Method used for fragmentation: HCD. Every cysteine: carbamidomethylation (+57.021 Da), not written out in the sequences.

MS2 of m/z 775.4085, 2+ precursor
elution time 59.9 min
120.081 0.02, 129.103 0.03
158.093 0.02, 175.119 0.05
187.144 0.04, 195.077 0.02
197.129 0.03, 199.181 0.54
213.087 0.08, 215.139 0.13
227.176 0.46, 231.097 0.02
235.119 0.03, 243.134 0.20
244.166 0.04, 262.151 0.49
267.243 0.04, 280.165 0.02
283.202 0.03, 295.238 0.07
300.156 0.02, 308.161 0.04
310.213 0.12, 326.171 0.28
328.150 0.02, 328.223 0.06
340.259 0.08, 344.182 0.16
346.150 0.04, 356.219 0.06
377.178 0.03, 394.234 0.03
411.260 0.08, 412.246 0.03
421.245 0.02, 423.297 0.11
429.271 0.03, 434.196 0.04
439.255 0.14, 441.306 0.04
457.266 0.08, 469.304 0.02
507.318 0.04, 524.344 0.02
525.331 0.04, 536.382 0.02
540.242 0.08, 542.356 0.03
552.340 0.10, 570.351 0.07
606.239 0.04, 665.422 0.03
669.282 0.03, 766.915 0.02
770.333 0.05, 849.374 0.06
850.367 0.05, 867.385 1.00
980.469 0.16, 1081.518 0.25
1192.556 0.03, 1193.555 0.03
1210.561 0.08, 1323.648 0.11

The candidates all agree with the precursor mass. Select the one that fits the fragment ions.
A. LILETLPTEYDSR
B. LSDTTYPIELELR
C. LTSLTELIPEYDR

Candidate A.

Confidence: 99%
What each peak is: y7 at 867.385 | a2 at 199.181 | y2 at 262.151 | b2 at 227.176 | int. LET-H2O at 326.171 | y9 at 1081.518 | int. LE at 243.134 | int. LET at 344.182 | y8 at 980.469 | int. TL at 215.139 | y11 at 1323.648 | b5-H2O at 552.340 | y4 at 540.242 | b3 at 340.259 | y10 at 1210.561 | int. ILET at 457.266 | int. ET-H2O at 213.087 | b5 at 570.351 | int. ILE at 356.219 | y7-H2O at 849.374 | y1 at 175.119 | y6 at 770.333 | y7^2 at 434.196 | int. TL-CO at 187.144 | a4 at 441.306 | int. PTEYD at 606.239 | b6-H2O at 665.422 | int. TL-H2O at 197.129 | a5 at 542.356 | y10-H2O+i at 1193.555 | y5 at 669.282 | y10-H2O at 1192.556 | y3 at 377.178 | b4 at 469.304 | int. ET at 231.097 | y1-NH3 at 158.093 | int. PTE at 328.150